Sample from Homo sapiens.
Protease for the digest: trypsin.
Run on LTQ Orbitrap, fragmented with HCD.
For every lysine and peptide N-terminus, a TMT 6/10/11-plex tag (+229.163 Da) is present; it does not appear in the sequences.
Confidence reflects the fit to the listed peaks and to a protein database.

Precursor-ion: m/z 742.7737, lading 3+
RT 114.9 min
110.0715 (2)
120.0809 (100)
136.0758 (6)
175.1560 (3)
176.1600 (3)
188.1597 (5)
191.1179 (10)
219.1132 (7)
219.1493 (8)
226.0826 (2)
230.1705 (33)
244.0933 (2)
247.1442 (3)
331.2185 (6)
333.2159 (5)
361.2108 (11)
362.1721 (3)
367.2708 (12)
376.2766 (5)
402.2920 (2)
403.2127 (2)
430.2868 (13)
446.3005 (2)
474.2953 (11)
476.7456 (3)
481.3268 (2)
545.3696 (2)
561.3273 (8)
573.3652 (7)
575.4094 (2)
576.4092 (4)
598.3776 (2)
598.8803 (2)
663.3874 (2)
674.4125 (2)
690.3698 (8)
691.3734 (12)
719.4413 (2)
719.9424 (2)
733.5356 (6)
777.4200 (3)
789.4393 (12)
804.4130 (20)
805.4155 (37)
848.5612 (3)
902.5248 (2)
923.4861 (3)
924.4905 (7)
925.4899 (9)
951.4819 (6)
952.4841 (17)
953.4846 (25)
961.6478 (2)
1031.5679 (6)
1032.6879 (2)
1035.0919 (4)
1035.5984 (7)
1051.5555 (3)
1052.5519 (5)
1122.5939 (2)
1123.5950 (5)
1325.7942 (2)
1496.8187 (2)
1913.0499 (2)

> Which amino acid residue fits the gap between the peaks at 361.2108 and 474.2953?
Observed 113.0845, residue mass 113.0841, matched to leucine or isoleucine (L/I).

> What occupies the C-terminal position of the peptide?
Lysine (K).

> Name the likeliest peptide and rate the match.
MLVTDLEYALDKK
Posterior probability: 0.99
Next best: nothing close

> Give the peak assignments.
136.0758 is imm. Y; 230.1705 is tag ion; 333.2159 is a(1); 361.2108 is b(1); 367.2708 is y(2)^2; 376.2766 is y(1); 446.3005 is a(2); 474.2953 is b(2); 481.3268 is y(4)^2; 545.3696 is a(3); 573.3652 is b(3); 598.3776 is y(6)^2; 598.8803 is y(6)^2 isotope; 674.4125 is b(4); 719.4413 is y(8)^2; 719.9424 is y(8)^2 isotope; 733.5356 is y(2); 789.4393 is b(5); 848.5612 is y(3); 902.5248 is b(6); 961.6478 is y(4); 1031.5679 is b(7); 1032.6879 is y(5)

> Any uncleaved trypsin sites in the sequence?
Yes, 1; the enzyme did not cut after K12.

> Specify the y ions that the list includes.
y1, y2, y3, y4, y5, y6 and y8.

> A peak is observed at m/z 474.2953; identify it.
m/z 474.2953 represents b(2), namely the first 2 residues (ML), charge 1+.

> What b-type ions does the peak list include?
b1, b2, b3, b4, b5, b6 and b7.